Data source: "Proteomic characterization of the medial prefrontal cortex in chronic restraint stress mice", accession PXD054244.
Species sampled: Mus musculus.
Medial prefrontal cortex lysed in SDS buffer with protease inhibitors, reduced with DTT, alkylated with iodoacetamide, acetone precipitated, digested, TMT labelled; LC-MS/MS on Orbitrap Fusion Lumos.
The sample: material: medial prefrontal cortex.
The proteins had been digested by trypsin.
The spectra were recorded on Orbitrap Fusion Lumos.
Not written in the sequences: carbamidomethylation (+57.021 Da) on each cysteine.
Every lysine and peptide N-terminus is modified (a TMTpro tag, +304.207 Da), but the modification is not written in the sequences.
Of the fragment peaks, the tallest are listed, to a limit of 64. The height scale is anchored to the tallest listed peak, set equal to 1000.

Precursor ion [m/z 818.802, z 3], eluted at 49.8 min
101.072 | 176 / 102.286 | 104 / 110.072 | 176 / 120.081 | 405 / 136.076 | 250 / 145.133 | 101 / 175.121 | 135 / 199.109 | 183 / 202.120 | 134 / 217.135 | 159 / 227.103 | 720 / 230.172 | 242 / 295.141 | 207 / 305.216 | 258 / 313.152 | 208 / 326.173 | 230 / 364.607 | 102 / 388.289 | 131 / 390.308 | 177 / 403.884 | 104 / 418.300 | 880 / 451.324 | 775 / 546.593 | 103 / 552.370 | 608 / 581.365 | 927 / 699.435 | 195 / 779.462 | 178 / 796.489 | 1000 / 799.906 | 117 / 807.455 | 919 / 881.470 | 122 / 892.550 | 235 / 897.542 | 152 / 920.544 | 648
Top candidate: LYPELPSQPEVTPFTK
Estimated confidence: very strong, 99%
Next best: none in contention
Chemical formula: C103[13C]14H182N20[15N]4O32; Calculated mass: 2453.3703 Da; Matched intensity: 84%; Cleavages seen: 9 of 15; Protein: Ectopic P granules protein 5 homolog (Epg5, Q80TA9); Location: 237-252; Precursor neutral mass: 2453.384 Da; Order not shown by the fragments: P3-E4, P6-V11
Ions assigned: 101.072 -> imm(Q), 120.081 -> imm(F), 136.076 -> imm(Y), 199.109 -> TP internal, 227.103 -> PE internal, 295.141 -> PSQ-H2O internal, 305.216 -> intact tag, 313.152 -> PSQ internal, 326.173 -> PEV internal, 390.308 -> a1, 418.300 -> b1, 451.324 -> y1, 552.370 -> y2, 581.365 -> b2, 699.435 -> y3, 779.462 -> y4-NH3, 796.489 -> y4, 807.455 -> b4, 892.550 -> a5, 897.542 -> y5, 920.544 -> b5